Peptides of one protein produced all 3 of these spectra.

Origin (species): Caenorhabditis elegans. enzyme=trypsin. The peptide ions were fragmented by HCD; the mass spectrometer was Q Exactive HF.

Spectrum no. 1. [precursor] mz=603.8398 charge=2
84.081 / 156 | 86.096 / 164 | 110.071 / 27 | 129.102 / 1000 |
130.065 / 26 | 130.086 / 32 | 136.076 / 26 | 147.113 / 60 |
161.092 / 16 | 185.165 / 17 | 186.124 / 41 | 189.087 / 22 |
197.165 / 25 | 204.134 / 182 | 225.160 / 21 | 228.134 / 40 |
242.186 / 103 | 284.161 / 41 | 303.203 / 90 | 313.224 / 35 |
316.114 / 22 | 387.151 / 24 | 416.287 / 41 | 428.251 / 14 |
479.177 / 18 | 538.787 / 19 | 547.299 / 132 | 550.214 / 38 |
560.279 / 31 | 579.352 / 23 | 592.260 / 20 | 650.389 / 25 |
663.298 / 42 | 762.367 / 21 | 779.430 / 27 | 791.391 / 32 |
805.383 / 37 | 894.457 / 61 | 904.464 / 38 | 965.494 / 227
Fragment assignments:
  84.081 immonium K-NH3
  86.096 immonium L/I
  129.102 y1-H2O
  130.086 y1-NH3
  136.076 immonium Y
  147.113 y1
  186.124 y2-H2O
  204.134 y2
  225.160 b2-NH3
  242.186 b2
  303.203 y3
  313.224 b3
  316.114 ADE internal
  387.151 ADEA internal
  416.287 y4
  428.251 b4
  479.177 DEAY internal
  538.787 y10-NH3^2+
  547.299 y10^2+
  579.352 y5
  650.389 y6
  779.430 y7
  791.391 b7
  894.457 y8
  965.494 y9
Potential peptides:
- LKADEAYLVGK (confident, 99%)

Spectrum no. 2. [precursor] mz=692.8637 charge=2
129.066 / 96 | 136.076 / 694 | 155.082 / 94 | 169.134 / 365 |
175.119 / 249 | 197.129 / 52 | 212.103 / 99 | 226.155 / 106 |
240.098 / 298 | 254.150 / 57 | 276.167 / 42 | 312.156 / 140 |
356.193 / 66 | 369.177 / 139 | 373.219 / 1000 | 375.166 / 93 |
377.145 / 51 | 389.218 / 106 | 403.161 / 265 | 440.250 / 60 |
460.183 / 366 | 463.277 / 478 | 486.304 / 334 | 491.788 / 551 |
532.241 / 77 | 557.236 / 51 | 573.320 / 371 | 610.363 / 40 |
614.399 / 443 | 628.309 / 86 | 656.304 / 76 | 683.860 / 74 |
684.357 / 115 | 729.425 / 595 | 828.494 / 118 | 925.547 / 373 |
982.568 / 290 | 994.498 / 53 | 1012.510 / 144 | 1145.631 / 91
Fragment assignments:
  136.076 immonium Y
  155.082 GP internal
  169.134 PV-CO internal
  175.119 y1
  197.129 PV internal
  212.103 a2
  240.098 b2
  254.150 GPV internal
  276.167 y2
  312.156 PVD internal
  356.193 y3-NH3
  369.177 GPVD internal
  373.219 y3
  375.166 a3
  403.161 b3
  440.250 PVDK internal
  460.183 b4
  463.277 y8^2+
  486.304 y4
  491.788 y9^2+
  557.236 b5
  573.320 y10^2+
  614.399 y5
  628.309 a6
  656.304 b6
  683.860 parent-H2O^2+
  684.357 parent-NH3^2+
  729.425 y6
  828.494 y7
  925.547 y8
  982.568 y9
  994.498 b9-H2O
  1012.510 b9
  1145.631 y10
Potential peptides:
- [-17.0265]-QQYGPVDKLPTR (confident, 99%)

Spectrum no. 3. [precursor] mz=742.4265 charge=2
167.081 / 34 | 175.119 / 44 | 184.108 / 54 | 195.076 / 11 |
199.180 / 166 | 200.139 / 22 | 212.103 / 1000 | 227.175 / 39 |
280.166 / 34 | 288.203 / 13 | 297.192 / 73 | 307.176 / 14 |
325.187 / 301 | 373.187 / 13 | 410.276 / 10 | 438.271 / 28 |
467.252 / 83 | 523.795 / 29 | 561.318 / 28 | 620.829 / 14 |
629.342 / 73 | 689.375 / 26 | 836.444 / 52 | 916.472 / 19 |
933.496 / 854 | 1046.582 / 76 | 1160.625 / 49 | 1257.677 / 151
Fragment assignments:
  175.119 y1
  184.108 PN-CO internal
  199.180 a2
  212.103 PN internal
  227.175 b2
  288.203 y2
  325.187 IPN internal
  373.187 PFQ internal
  410.276 a4
  438.271 b4
  467.252 y7^2+
  523.795 y8^2+
  561.318 y4
  620.829 y10-NH3^2+
  629.342 y10^2+
  689.375 y5
  836.444 y6
  916.472 y7-NH3
  933.496 y7
  1046.582 y8
  1160.625 y9
  1257.677 y10
Potential peptides:
- LIPNIPFQC[+57.0215]LLR (confident, 99%)

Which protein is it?
Pyruvate carboxylase 1 (pyc-1, O17732).

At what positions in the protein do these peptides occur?
LKADEAYLVGK (73-83), LIPNIPFQCLLR (629-640), QQYGPVDKLPTR (1021-1032).

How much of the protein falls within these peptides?
35 of 1175 amino acid residues (3%).